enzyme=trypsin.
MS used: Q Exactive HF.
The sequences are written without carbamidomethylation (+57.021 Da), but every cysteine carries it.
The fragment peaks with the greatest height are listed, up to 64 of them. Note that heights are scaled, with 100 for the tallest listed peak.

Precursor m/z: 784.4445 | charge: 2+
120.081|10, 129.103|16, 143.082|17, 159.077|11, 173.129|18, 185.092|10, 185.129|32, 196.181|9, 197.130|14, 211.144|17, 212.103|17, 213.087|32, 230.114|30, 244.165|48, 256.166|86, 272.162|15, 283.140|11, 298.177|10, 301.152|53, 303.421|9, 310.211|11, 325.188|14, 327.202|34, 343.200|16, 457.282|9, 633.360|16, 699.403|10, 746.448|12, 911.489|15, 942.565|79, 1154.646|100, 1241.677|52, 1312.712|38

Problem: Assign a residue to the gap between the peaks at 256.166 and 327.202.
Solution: The two peaks differ by 71.036; this matches alanine (A), residue mass 71.037.

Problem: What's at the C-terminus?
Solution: Lysine (K)

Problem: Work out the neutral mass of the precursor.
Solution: The neutral mass is 1566.874 Da, from (m/z − 1.00728) × 2.

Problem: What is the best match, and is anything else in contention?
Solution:
- AAIASPDPVIFLEPK, 99%

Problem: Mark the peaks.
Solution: 120.081: imm F, 129.103: y1-H2O, 143.082: b2, 159.077: internal-AS, 185.092: internal-SP, 185.129: internal-AI, 197.130: internal-PV, 213.087: internal-PD, 244.165: y2, 256.166: b3, 272.162: internal-IAS, 310.211: internal-PVI, 327.202: b4, 343.200: internal-AIAS, 457.282: internal-PVIF, 633.360: y5, 699.403: internal-PVIFLE, 746.448: y6, 942.565: y8, 1154.646: y10, 1241.677: y11, 1312.712: y12

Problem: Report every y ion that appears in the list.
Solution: y2, y5, y6, y8, y10, y11 and y12.

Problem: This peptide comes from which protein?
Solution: Alpha-ketoacid dehydrogenase subunit beta (NMQ05_05840, A0ACD4B9E4, Microbacterium maritypicum), residues 175 to 189; number of other genes with the same peptide: 1.

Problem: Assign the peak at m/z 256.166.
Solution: m/z 256.166 corresponds to b3, i.e. the first 3 residues (AAI), charge 1+.

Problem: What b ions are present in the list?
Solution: b2, b3 and b4.